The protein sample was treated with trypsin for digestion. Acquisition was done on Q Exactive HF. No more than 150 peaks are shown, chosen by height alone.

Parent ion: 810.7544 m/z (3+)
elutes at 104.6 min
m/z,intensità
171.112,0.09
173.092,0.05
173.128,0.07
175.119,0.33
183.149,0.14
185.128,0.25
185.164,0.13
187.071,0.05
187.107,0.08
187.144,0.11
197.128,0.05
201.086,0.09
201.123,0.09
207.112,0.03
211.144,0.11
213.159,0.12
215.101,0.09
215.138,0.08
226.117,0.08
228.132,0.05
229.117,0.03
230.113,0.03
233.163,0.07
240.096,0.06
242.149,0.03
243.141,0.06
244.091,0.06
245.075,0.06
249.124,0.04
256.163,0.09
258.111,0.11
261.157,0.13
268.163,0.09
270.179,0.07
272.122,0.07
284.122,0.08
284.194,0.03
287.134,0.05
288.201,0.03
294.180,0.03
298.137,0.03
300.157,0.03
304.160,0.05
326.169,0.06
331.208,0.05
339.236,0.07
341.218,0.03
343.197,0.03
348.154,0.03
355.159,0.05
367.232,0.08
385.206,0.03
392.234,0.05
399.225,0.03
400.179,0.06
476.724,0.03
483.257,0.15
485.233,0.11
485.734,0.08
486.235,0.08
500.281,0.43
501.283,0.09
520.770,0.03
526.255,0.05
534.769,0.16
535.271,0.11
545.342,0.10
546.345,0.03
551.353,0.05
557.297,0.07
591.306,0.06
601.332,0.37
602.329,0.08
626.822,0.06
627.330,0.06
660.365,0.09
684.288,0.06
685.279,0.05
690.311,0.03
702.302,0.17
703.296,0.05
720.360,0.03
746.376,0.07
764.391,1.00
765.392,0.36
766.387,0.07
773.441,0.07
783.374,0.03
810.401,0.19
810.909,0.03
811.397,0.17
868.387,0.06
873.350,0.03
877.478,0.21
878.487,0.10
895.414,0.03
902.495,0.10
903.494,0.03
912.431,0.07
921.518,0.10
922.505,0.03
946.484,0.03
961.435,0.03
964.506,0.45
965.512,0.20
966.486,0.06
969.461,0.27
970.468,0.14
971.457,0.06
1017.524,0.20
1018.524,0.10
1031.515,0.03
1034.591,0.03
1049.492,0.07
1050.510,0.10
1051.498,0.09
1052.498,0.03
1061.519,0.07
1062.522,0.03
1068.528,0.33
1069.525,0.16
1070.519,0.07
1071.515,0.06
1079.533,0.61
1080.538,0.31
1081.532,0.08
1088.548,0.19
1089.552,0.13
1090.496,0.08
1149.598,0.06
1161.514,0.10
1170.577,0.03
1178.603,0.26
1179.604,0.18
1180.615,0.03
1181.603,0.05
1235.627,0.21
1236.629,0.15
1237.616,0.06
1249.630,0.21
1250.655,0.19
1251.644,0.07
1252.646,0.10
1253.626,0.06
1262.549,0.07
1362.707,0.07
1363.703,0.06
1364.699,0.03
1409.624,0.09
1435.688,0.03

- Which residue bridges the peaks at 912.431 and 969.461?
  A gap of 57.030 fits glycine (G), residue mass 57.021.

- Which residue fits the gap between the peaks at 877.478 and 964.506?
  The interval measures 87.028 and matches serine (S), residue mass 87.032.

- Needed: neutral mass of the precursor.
  2429.241 Da, found by subtracting 1.00728 from the m/z and multiplying the difference by 3.

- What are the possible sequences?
  NKNEDTPIGVLAVDSIYTPVER, 99%

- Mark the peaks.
  171.112 (IG internal); 173.128 (SI-CO internal); 175.119 (y1); 183.149 (PI-CO internal); 185.128 (LA internal); 185.164 (VL-CO internal); 187.107 (VD-CO internal); 197.128 (PV internal); 201.123 (SI internal); 211.144 (PI internal); 213.159 (VL internal); 215.101 (VD internal); 226.117 (b2-NH3); 229.117 (VE internal); 243.141 (b2); 244.091 (NE internal); 245.075 (ED internal); 268.163 (PIG internal); 270.179 (IGV internal); 284.194 (VLA internal); 287.134 (y2-NH3); 304.160 (y2); 326.169 (PVE internal); 341.218 (GVLA internal); 367.232 (PIGV internal); 399.225 (LAVD internal); 400.179 (b7 2+); 476.724 (b9-NH3 2+); 483.257 (y4-NH3); 485.233 (b9 2+); 485.734 (b9 2+ isotope); 486.235 (b9 2+ 2nd isotope); 500.281 (y4); 501.283 (y4 isotope); 526.255 (b10-NH3 2+); 534.769 (b10 2+); 535.271 (b10 2+ isotope); 551.353 (PIGVLA internal); 591.306 (b11 2+); 601.332 (y5); 626.822 (b12 2+); 684.288 (b6-H2O); 685.279 (b6-NH3); 702.302 (b6); 746.376 (y6-H2O); 764.391 (y6); 765.392 (y6 isotope); 877.478 (y7); 878.487 (y7 isotope); 895.414 (b8-NH3); 912.431 (b8); 946.484 (y8-H2O); 964.506 (y8); 965.512 (y8 isotope); 969.461 (b9); 970.468 (b9 isotope); 1050.510 (b10-H2O); 1051.498 (b10-NH3); 1052.498 (b10-NH3 isotope); 1061.519 (y9-H2O); 1062.522 (y9-H2O isotope); 1068.528 (b10); 1069.525 (b10 isotope); 1070.519 (b10 2nd isotope); 1071.515 (b10 3rd isotope); 1079.533 (y9); 1080.538 (y9 isotope); 1081.532 (y9 2nd isotope); 1149.598 (y21-H2O 2+); 1178.603 (y10); 1179.604 (y10 isotope); 1180.615 (y10 2nd isotope); 1181.603 (b11); 1235.627 (b12-NH3); 1236.629 (b12-NH3 isotope); 1249.630 (y11); 1252.646 (b12); 1362.707 (y12); 1363.703 (y12 isotope); 1364.699 (y12 2nd isotope)

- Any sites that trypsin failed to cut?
  The count is 1, after K2.